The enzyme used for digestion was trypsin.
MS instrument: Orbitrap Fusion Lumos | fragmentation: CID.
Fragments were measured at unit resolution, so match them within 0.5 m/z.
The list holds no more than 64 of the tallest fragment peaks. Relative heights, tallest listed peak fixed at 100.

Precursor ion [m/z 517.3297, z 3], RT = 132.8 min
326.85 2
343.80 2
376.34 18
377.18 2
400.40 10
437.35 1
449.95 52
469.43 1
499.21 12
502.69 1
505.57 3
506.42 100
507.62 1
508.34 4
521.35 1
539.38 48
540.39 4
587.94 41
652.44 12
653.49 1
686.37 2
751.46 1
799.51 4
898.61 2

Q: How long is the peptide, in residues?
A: Its length is 10 residues.

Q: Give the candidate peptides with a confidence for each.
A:
* (tmt)-SANIALVLYK(tmt) [99%]

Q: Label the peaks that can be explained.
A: 376.34 y1; 539.38 y2; 652.44 y3; 799.51 b6; 400.40 b6²⁺; 898.61 b7; 449.95 b7²⁺; 506.42 b8²⁺; 587.94 b9²⁺; 377.18 y1+i; 540.39 y2+i; 653.49 y3+i

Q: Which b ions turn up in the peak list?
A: b6, b7, b8 and b9.

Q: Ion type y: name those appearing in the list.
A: y1, y2 and y3.

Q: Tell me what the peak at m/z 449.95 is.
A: At m/z 449.95 the ion is b7²⁺, which denotes the first 7 residues (SANIALV), charge 2+.